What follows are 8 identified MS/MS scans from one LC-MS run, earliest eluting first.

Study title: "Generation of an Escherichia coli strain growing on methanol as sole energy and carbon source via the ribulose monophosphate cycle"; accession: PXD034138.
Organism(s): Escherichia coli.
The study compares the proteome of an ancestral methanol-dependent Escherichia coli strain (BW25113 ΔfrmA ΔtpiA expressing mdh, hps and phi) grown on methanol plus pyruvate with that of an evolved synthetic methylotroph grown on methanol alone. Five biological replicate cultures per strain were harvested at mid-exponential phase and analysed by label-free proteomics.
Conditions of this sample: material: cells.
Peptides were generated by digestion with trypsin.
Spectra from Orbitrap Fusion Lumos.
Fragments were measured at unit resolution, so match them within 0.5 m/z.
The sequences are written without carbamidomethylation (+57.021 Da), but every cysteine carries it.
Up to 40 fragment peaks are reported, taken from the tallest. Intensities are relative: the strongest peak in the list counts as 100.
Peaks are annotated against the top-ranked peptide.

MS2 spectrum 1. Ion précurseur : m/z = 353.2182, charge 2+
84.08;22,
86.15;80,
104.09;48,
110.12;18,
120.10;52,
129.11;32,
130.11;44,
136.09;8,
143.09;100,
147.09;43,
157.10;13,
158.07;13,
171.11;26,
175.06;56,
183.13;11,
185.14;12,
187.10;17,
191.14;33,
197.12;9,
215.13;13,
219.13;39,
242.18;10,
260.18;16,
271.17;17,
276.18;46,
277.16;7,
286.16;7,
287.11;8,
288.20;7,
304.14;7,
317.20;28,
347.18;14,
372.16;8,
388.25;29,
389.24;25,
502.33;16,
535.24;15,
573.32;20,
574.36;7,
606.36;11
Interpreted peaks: 147.09 [y1 +K], 260.18 [y2 +L], 317.20 [y3 +G], 388.25 [y4 +A], 535.24 [y5 +F], 606.36 [y6 +A], 304.14 [y6 2+], 171.11 [b2 +VA], 129.11 [y1-H2O], 130.11 [y1-NH3], 242.18 [y2-H2O], 372.16 [b4-NH3], 143.09 [a2], 86.15 [immonium L/I], 120.10 [immonium F]
Leading candidate: VAFAGLK - 0.99
Measured neutral mass: 704.422 Da
Order not fixed by the main ion series: none

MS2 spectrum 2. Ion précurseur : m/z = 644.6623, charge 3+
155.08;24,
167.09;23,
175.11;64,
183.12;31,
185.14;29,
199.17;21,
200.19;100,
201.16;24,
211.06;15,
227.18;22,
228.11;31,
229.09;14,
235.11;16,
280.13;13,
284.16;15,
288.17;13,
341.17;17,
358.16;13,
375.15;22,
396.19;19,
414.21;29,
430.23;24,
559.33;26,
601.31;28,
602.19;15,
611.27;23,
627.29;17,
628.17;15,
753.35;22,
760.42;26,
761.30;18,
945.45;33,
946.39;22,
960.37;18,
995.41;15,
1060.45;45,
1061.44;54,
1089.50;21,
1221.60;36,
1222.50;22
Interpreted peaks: 175.11 [y1 +R], 430.23 [y4 +IAA], 559.33 [y5 +E], 280.13 [y5 2+], 753.35 [y7 +GH], 995.41 [y9 +NQ], 1221.60 [y11 +PE], 611.27 [y11 2+], 414.21 [b3 +LYH], 228.11 [y2-H2O], 396.19 [b3-H2O], 1222.50 [y11 isotope]
Leading candidate: LYHPSLPENQGHEIAAR - 0.90
Source protein: Cystathionine gamma-synthase (metB, P00935)
Taxon: Escherichia coli
Measured neutral mass: 1930.965 Da
Order not fixed by the main ion series: L1-H3, P4-L6, P7-E8, N9-Q10, G11-H12, I14-A16

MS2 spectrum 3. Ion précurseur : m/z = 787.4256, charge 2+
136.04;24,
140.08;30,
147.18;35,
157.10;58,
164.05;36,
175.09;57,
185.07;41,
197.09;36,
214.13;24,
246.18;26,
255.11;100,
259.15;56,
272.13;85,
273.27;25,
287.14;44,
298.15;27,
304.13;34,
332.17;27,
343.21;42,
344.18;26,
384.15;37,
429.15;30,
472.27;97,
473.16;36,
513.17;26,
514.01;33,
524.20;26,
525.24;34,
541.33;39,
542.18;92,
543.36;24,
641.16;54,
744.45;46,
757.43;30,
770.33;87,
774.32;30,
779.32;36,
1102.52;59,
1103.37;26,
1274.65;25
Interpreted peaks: 175.09 [y1 +R], 272.13 [y2 +P], 472.27 [y4 +TV], 304.13 [b2 +RF], 774.32 [b7], 1102.52 [b10 +VND], 157.10 [y1-H2O], 287.14 [b2-NH3], 541.33 [b5-H2O], 542.18 [b5-NH3], 1274.65 [a12], 473.16 [y4 isotope], 543.36 [b5-NH3 isotope], 1103.37 [b10 isotope]
Leading candidate: RFIAATNVNDTVPR - 0.90
Source protein: Threonine synthase (thrC, P00934)
Taxon: Escherichia coli
Measured neutral mass: 1572.837 Da
Order not fixed by the main ion series: R1-F2, I3-N7, V8-D10, T11-V12

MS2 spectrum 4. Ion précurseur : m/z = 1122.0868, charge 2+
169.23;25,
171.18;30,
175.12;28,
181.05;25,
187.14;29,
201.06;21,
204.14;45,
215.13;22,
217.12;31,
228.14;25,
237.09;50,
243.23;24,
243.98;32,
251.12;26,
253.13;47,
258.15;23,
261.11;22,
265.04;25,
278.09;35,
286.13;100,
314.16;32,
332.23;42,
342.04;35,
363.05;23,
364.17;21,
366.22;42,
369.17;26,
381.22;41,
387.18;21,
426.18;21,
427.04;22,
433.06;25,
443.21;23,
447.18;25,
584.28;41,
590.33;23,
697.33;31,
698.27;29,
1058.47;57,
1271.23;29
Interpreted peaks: 204.14 [y2 +GK], 332.23 [y3 +K], 447.18 [y4 +D], 584.28 [y5 +H], 697.33 [y6 +L], 286.13 [b3 +ADV], 314.16 [y3-H2O], 258.15 [a3], 187.14 [b2 or y2-NH3]
Leading candidate: ADVVTYNQVTDVQILHDKGK - 0.90
Source protein: Thiosulfate-binding protein (cysP, P16700)
Taxon: Escherichia coli
Measured neutral mass: 2242.159 Da
Order not fixed by the main ion series: A1-V3, V4-I14, G19-K20

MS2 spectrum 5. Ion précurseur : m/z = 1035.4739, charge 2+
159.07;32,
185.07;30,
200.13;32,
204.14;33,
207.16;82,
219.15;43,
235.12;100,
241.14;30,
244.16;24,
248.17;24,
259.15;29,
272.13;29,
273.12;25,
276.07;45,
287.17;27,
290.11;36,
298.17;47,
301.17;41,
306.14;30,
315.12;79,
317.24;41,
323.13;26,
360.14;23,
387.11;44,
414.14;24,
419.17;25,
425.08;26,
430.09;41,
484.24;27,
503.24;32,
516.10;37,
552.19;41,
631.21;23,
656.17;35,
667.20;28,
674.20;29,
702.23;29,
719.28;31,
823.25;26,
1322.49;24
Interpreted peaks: 248.17 [y2 +TK], 552.19 [y5 +SGC], 667.20 [y6 +D], 823.25 [y8 +GV], 1322.49 [y12], 235.12 [b2 +SF], 306.14 [b3 +A], 207.16 [a2], 159.07 [immonium W]
Leading candidate: SFAQWKPECIGVDSGCTK - 0.90
Source protein: Kdo(2)-lipid A phosphoethanolamine 7''-transferase (eptB, P37661)
Taxon: Escherichia coli
Measured neutral mass: 2068.933 Da
Order not fixed by the main ion series: S1-F2, Q4-K6, P7-I10, G11-V12, S14-C16, T17-K18

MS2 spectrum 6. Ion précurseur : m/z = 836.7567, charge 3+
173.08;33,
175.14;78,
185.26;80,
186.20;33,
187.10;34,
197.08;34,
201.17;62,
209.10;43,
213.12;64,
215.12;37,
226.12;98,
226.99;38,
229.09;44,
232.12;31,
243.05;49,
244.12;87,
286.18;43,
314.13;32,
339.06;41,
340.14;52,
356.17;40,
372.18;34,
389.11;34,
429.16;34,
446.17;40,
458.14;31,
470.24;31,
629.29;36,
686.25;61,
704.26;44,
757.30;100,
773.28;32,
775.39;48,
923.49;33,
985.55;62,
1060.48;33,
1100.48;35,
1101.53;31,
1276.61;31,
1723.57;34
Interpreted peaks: 175.14 [y1 +R], 232.12 [y2 +G], 629.29 [y6], 686.25 [y7 +G], 757.30 [y8 +A], 985.55 [y10 +ID], 1100.48 [y11 +D], 775.39 [b7], 1101.53 [y11 isotope]
Leading candidate: [+42.0106]-TDKTSLSYKDAGVDIDAGNALVGR - 0.85
Source protein: Phosphoribosylformylglycinamidine cyclo-ligase (purM, Q8XAC5)
Taxon: Escherichia coli
Measured neutral mass: 2507.248 Da
Order not fixed by the main ion series: T1-S7, Y8-V13, I15-D16, N19-V22

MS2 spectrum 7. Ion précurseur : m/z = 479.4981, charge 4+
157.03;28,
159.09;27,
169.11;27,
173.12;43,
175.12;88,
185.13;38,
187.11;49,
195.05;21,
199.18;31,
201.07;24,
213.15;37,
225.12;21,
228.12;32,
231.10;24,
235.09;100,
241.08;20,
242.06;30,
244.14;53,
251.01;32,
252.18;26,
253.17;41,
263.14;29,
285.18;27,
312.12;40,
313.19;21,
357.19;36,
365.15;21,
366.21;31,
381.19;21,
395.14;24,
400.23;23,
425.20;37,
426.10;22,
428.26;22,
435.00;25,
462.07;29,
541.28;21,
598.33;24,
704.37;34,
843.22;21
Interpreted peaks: 175.12 [y1 +R], 312.12 [y2 +H], 425.20 [y3 +L], 213.15 [y3 2+], 357.19 [y8 3+], 241.08 [b2-H2O], 541.28 [b9-H2O 2+], 231.10 [a2], 157.03 [y1-H2O or y2 2+]
Leading candidate: EESIKLFHDYLDLHR - 0.90
Source protein: Glycerol-3-phosphate acyltransferase (plsB, P58130)
Taxon: Escherichia coli
Measured neutral mass: 1913.963 Da
Order not fixed by the main ion series: E1-F7, H8-D12

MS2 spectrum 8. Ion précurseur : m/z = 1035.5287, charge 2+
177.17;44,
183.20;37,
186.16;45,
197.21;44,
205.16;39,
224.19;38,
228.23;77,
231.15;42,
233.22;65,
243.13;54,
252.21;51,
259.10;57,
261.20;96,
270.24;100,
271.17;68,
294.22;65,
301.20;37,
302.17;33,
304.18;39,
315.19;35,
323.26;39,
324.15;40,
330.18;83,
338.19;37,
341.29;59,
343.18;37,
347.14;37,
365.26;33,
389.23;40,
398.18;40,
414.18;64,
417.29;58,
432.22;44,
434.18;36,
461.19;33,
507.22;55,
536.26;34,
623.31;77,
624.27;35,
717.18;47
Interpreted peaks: 294.22 [y2 +FK], 365.26 [y3 +A], 536.26 [y5 +GN], 623.31 [y6 +S], 228.23 [b2 +VK], 341.29 [b3 +L], 624.27 [y6 isotope]
Leading candidate: VKLFLCCADNLISGNAFK - 0.90
Source protein: Peptidase B (pepB, P58473)
Taxon: Escherichia coli
Measured neutral mass: 2069.043 Da
Order not fixed by the main ion series: V1-K2, F4-I12, G14-N15, F17-K18